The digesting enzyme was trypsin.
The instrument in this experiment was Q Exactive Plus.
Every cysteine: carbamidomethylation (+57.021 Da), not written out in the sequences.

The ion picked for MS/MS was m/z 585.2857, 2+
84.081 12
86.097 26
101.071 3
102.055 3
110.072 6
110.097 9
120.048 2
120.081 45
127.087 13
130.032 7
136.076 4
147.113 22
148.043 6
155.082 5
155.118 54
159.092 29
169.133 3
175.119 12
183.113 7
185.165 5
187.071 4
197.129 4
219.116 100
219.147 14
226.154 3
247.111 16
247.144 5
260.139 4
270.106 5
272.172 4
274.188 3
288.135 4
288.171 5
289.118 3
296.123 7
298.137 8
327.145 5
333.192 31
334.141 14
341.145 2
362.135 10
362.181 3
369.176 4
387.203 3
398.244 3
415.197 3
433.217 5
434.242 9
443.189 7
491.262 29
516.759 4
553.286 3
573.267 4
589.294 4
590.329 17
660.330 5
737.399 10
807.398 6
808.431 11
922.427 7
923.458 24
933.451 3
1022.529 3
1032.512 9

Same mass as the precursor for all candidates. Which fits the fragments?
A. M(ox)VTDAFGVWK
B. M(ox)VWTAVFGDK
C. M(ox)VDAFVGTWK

M(ox)VDAFVGTWK, labeled C. Count the b and y ions that match: 5 for A, 4 for B and 11 for C.

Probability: 0.99
Peak labels:
* 84.08 = immonium K-NH3
* 120.05 = a1
* 120.08 = immonium F
* 147.11 = y1
* 159.09 = immonium W
* 183.11 = b2-CH4SO
* 187.07 = internal DA
* 219.12 = a2
* 219.15 = internal FV-CO
* 247.11 = b2
* 247.14 = internal FV
* 260.14 = internal TW-CO
* 288.14 = internal TW
* 298.14 = b3-CH4SO
* 333.19 = y2
* 334.14 = a3
* 362.14 = b3
* 369.18 = b4-CH4SO
* 434.24 = y3
* 491.26 = y4
* 553.29 = precursor-CH4SO^2
* 590.33 = y5
* 737.40 = y6
* 808.43 = y7
* 923.46 = y8
* 1022.53 = y9